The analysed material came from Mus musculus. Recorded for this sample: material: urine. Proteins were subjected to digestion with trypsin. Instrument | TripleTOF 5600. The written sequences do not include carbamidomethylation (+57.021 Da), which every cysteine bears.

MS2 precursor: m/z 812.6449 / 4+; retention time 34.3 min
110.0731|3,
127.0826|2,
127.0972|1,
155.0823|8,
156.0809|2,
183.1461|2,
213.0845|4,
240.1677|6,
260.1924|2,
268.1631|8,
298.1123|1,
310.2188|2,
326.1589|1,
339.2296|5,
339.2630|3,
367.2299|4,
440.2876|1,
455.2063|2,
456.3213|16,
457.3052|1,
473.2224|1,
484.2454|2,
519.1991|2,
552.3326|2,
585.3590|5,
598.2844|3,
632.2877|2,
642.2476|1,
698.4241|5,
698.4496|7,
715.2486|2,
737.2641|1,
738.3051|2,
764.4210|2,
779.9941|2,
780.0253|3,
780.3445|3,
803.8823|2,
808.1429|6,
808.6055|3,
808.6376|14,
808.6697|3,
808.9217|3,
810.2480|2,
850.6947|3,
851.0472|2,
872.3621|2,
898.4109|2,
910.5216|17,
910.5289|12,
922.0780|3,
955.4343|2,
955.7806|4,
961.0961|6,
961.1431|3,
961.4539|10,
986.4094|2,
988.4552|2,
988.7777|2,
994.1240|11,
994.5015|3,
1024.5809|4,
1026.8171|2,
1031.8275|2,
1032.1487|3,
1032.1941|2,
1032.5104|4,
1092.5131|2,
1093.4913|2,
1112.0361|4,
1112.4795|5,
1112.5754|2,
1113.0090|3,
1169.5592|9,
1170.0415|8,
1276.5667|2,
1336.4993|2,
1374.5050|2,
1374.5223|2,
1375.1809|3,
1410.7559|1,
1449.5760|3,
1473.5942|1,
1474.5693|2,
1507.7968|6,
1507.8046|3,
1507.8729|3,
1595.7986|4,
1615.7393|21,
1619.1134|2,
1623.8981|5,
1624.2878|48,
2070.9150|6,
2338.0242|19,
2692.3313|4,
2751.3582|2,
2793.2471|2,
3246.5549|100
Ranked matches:
1) GPIVTEEYHCASCVHPISADNPDLEPVLK (confidence 0.90)
Modified residues: only the fixed ones
Molecular formula: C141H219N37O47S2
Taxon: Mus musculus
Peak assignments: {"y2": 260.1924, "y4": 456.3213, "y5": 585.3590, "y6": 698.4496, "y8": 910.5216, "y9": 1024.5809, "y13": 1410.7559, "y14": 1507.7968, "y25+++": 961.0961, "y26+++": 994.1240, "y27+++": 1031.8275, "b2": 155.0823, "b3": 268.1631, "b4": 367.2299, "b20++": 1112.4795, "b21": 2338.0242, "b21+++": 780.0253, "b23+++": 850.6947, "a3": 240.1677, "precursor-H2O++++": 808.1429, "internal PISADN": 598.2844, "imm. H": 110.0731}